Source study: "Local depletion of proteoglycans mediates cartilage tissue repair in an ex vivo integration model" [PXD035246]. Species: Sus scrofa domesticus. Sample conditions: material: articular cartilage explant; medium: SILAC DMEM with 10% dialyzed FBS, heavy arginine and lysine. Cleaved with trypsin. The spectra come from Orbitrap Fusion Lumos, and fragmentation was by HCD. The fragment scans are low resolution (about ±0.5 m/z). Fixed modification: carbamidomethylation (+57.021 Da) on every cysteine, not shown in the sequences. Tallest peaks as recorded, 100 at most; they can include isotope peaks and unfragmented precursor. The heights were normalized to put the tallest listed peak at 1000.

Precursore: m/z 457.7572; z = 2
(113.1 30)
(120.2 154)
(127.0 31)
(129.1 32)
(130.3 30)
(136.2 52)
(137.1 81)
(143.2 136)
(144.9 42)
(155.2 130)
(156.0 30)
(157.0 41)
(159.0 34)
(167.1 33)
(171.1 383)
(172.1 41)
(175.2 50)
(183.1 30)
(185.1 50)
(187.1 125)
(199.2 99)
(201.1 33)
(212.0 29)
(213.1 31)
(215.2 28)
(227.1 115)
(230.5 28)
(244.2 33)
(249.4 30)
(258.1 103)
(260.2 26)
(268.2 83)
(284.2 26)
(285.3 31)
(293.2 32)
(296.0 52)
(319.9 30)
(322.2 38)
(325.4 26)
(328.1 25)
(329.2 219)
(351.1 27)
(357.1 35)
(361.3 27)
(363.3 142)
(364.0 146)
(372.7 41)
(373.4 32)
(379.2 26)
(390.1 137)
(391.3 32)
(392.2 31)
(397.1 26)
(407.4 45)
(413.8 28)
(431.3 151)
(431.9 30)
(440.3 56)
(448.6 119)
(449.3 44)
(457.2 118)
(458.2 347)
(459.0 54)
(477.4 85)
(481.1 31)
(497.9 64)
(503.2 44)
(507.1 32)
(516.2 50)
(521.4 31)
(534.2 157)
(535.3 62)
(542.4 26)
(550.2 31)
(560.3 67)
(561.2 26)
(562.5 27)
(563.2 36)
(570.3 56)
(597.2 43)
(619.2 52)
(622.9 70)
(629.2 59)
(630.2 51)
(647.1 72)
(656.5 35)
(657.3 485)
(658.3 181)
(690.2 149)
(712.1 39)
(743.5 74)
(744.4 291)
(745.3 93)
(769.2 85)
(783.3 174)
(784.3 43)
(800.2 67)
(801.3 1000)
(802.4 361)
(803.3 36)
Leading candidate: IGSPEYIK(+8) (prob. 99%)
Modified residues: a heavy SILAC label on K8 | Formula: C36[13C]6H67N7[15N]2O13 | Monoisotopic mass: 913.5000 Da | Cleavages seen: 7 of 7 | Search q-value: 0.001 | Neutral mass: 913.500 Da | Order not shown by the fragments: none
Fragment assignments: 137.1 [y(1)-H2O] | 143.2 [a(2)] | 155.2 [y(1)] | 171.1 [b(2)] | 258.1 [b(3)] | 268.2 [y(2)] | 329.2 [y(5)^2] | 431.3 [y(3)] | 448.6 [precursor-H2O^2] | 560.3 [y(4)] | 561.2 [y(4) M+1] | 629.2 [b(6)-H2O] | 657.3 [y(5)] | 658.3 [y(5) M+1] | 744.4 [y(6)] | 745.3 [y(6) M+1] | 801.3 [y(7)] | 802.4 [y(7) M+1]